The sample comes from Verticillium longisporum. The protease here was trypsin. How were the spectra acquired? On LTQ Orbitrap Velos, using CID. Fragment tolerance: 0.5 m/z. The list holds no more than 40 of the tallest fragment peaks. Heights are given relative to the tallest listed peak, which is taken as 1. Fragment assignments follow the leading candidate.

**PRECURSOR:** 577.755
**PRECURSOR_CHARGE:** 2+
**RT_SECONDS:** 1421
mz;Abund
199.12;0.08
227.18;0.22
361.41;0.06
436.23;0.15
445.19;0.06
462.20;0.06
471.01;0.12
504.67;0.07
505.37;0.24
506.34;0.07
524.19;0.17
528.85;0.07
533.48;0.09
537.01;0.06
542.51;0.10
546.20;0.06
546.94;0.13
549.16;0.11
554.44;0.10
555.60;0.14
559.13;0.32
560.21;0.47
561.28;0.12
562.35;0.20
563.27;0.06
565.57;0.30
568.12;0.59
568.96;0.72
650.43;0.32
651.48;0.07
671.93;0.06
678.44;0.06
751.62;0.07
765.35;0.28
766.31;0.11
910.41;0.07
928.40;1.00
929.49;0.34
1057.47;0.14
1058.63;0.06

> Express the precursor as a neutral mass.
Computed: 1153.495 Da. Method: (m/z − 1.00728) × 2.

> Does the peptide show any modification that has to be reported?
Yes. Present: carbamidomethylation on C7.

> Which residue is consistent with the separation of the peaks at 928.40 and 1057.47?
They sit 129.07 apart, and that matches glutamate (E) (residue mass 129.04).

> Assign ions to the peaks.
m/z 436.23: y3 +C[Carbamidomethyl]EK
m/z 549.16: y4 +L
m/z 650.43: y5 +T
m/z 765.35: y6 +D
m/z 928.40: y7 +Y
m/z 1057.47: y8 +E
m/z 227.18: b2 +PE
m/z 505.37: b4 +YD
m/z 910.41: y7-H2O
m/z 199.12: a2
m/z 568.96: parent-H2O++
m/z 506.34: b4 13C
m/z 651.48: y5 13C
m/z 766.31: y6 13C
m/z 929.49: y7 13C
m/z 1058.63: y8 13C

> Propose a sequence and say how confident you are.
PEYDTLC[Carbamidomethyl]EK
Estimated probability: 99%
Other contenders: -

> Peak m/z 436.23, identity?
m/z 436.23 represents y3, namely the last 3 residues (CEK), charge 1+.